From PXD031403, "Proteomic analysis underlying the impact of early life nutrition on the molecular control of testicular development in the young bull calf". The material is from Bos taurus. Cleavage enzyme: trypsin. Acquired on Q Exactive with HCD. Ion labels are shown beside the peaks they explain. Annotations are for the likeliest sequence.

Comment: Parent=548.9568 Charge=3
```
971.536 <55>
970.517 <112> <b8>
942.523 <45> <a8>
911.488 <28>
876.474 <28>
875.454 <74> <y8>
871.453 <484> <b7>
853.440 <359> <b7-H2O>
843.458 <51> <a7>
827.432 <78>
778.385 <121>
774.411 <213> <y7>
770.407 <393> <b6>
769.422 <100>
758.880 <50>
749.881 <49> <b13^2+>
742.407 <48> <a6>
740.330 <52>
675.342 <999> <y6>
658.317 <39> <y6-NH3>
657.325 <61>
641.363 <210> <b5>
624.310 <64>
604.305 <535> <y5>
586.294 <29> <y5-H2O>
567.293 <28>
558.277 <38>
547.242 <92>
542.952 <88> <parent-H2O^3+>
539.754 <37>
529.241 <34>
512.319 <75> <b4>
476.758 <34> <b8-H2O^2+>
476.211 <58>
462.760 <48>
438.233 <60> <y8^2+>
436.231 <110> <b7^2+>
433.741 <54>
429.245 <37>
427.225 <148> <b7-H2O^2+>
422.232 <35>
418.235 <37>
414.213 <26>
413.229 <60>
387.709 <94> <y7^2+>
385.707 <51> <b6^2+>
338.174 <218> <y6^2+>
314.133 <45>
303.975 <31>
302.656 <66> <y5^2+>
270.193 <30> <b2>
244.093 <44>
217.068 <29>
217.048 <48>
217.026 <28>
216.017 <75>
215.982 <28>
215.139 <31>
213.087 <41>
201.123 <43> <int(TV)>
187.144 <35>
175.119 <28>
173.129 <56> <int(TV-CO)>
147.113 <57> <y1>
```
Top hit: IRELEETVAGERDK (confidence 99%)
Mods: none; Molecular formula: C68H117N21O26; Precursor mass error: +0.4 ppm; Observed mass: 1643.849 Da